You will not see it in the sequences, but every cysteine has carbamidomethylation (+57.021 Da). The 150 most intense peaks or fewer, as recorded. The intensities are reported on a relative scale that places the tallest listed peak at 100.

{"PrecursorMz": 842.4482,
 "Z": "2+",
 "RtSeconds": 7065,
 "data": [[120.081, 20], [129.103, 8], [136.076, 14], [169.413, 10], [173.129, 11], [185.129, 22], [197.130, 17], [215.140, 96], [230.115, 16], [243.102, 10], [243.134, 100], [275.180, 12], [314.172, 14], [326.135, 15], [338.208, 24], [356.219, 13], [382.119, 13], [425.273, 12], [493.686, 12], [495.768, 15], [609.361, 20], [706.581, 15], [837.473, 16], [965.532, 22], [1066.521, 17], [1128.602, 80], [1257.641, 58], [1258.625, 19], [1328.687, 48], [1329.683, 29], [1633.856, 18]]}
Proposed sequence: ELLAEYQDLTFLTK
Certainty: firm, 99%
Mods: none
Error: +3.1 ppm
Intensity explained: 73%
Bond coverage: 7 of 13
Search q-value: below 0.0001
Source protein: Calcium and integrin-binding protein 1 (Cib1, Q9Z0F4)
Taxon: Mus musculus
Stretches of unproven order: E1-L2, D8-L9, T10-K14
Matched peaks: 609.361 y5; 837.473 y7 +DL; 965.532 y8 +Q; 1128.602 y9 +Y; 1257.641 y10 +E; 1328.687 y11 +A; 243.134 b2 +EL; 356.219 b3 +L; 129.103 y1-H2O; 338.208 b3-H2O; 215.140 a2; 185.129 internal-LA; 314.172 internal-LAE; 120.081 F immonium; 136.076 Y immonium; 1329.683 y11+i

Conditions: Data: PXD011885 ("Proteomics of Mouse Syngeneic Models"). The sample was prepared from Mus musculus. Recorded for this sample: strain: A20; tumor type: B cell lymphoma; extract: membrane-enriched fraction. Protease used: trypsin. MS/MS on Q Exactive, fragmentation by HCD.